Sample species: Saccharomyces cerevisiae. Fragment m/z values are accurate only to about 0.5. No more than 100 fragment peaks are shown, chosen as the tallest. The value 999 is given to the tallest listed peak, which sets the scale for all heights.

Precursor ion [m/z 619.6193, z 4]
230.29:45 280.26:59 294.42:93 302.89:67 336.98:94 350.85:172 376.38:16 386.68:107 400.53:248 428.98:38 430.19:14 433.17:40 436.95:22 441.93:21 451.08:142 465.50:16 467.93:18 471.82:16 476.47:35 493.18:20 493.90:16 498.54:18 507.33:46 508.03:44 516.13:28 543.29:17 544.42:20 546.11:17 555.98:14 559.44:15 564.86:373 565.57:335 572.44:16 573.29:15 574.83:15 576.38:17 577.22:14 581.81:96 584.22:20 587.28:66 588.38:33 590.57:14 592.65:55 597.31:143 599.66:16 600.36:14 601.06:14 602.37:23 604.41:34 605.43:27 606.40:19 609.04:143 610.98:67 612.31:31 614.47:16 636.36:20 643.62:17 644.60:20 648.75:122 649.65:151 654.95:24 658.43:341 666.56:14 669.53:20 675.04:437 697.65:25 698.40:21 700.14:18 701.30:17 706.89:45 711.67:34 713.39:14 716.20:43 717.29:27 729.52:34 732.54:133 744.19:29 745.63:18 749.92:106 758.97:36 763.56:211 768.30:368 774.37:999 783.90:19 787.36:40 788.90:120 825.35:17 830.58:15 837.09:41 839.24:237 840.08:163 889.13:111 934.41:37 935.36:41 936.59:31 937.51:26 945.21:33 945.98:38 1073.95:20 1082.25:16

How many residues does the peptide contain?
It contains 17 residues.

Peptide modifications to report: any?
Yes, the peptide has a TMT 6/10/11-plex tag on the N-terminus, a TMT 6/10/11-plex tag on K1 and carbamidomethylation on C14.

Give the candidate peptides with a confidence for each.
(tmt)-K(tmt)LVTIDVSPIFAEC(cam)IRR
Confidence: 99%

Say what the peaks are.
- b1++, 294.42
- b2++, 350.85
- b3++, 400.53
- b4++, 451.08
- b6++, 564.86
- y9++, 581.81
- y4, 604.41
- y6-NH3, 787.36
- y13++, 788.90
- y14++, 839.24
- y7-NH3, 934.41
- y16++, 945.21